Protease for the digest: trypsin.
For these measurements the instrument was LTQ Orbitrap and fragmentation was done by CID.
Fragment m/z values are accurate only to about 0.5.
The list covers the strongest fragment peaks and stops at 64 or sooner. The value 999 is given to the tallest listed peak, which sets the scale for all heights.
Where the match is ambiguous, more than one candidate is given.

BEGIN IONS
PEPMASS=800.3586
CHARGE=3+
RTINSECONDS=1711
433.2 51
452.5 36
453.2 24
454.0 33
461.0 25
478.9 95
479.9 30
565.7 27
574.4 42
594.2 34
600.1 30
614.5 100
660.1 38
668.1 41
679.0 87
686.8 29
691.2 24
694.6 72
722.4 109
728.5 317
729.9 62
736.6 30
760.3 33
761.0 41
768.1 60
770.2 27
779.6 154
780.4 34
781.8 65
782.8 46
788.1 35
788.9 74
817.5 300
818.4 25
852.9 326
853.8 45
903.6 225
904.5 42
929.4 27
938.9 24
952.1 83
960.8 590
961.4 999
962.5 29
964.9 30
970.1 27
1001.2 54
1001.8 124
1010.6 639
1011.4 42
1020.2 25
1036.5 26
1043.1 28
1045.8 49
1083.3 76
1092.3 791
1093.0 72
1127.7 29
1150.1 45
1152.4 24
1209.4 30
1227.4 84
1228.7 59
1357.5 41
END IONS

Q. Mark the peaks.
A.
mz,ion
1227.4,y10
614.5,y10 2+
679.0,y11 2+
760.3,y12 2+
817.5,y13 2+
852.9,y14 2+
903.6,y15 2+
961.4,y16 2+
1010.6,y17 2+
1092.3,y18 2+
728.5,y18 3+
478.9,b4
594.2,b5
1043.1,b9
722.4,y18-H2O 3+
461.0,b4-H2O
952.1,y16-H2O 2+ or y16-NH3 2+
1001.8,y17-NH3 2+ or y17-H2O 2+
479.9,b4 iso1

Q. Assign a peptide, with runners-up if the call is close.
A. TDYVDTANYEPEDTAKFEYK (99%)

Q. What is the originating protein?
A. Carboxynorspermidine dehydrogenase (C8U37_12522, A0A2T5IAU4), residues 104 to 123.